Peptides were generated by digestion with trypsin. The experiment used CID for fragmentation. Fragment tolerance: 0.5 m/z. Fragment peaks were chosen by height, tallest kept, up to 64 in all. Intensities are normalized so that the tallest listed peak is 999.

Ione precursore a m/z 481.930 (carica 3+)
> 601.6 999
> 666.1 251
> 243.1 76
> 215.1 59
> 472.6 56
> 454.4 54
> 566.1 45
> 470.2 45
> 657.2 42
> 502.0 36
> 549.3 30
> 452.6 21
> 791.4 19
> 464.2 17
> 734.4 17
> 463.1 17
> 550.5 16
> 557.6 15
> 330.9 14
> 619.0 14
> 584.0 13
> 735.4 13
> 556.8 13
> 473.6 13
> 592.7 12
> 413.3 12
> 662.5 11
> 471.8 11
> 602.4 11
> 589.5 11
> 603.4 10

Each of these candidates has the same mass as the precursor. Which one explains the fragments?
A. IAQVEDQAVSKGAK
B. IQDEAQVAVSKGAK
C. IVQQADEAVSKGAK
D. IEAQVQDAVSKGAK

Candidate D. Per candidate, the matched b and y ions number 5 for A, 5 for B, 4 for C and 8 for D.

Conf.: near certain
Fragment matches:
215.1 a2
243.1 b2
452.6 y9++
502.0 y10++
566.1 y11++
601.6 y12++
666.1 y13++